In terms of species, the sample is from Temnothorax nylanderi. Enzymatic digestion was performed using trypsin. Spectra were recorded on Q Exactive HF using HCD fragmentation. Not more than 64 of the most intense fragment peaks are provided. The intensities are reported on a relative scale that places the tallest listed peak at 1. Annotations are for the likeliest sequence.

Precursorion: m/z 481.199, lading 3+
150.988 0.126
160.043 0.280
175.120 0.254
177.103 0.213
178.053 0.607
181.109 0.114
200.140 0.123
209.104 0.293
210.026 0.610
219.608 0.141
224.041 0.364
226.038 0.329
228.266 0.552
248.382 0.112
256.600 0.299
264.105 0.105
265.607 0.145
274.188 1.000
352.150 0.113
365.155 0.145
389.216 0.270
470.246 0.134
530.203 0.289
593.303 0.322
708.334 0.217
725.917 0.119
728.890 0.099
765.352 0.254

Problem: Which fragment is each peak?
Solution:
274.188,y2
593.303,y5
256.600,b5-H2O^2+
209.104,b2
530.203,b5
389.216,y3
175.120,y1
765.352,y7
708.334,y6
365.155,b4-H2O
265.607,b5^2+
181.109,a2

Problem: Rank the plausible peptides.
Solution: AHSSM(+15.99)M(+15.99)GDGFDVR
Match probability: 99%
Close rivals: none

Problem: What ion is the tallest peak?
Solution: mz=274.188; ion=y2; description=the last 2 residues (VR), charge 1+